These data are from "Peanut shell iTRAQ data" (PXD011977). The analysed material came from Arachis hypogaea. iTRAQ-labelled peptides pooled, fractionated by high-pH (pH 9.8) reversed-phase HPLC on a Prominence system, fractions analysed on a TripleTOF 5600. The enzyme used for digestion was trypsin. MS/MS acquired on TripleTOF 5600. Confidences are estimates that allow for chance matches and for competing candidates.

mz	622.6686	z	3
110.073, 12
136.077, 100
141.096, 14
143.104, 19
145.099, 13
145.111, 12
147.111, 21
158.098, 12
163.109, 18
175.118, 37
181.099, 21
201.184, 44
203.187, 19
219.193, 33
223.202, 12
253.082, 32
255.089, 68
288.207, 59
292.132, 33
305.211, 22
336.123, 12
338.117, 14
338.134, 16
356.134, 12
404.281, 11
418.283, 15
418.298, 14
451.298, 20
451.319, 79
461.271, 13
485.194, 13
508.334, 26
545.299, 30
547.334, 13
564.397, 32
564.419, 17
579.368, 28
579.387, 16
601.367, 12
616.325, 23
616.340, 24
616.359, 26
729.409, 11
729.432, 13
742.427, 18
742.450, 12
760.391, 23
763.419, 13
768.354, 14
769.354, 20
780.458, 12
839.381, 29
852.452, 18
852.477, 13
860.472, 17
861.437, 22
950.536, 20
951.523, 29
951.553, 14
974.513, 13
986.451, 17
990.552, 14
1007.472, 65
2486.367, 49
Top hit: [iTRAQ8plex]-M[Oxidation]GNIGVLTGTQGEIR
Estimated confidence: 0.90
Chemical formula: C71[13C]7H136N23[15N]O26S | Calculated mass: 1864.9984 Da | Precursor mass error: -7.7 ppm | Bond coverage: 5 of 14 | Measured neutral mass: 1864.984 Da | Residues whose order the peaks leave open: M1-V6, G9-E13
Assigned peaks:
175.118 y1
288.207 y2
305.211 whole tag
760.391 y7
861.437 y8
974.513 y9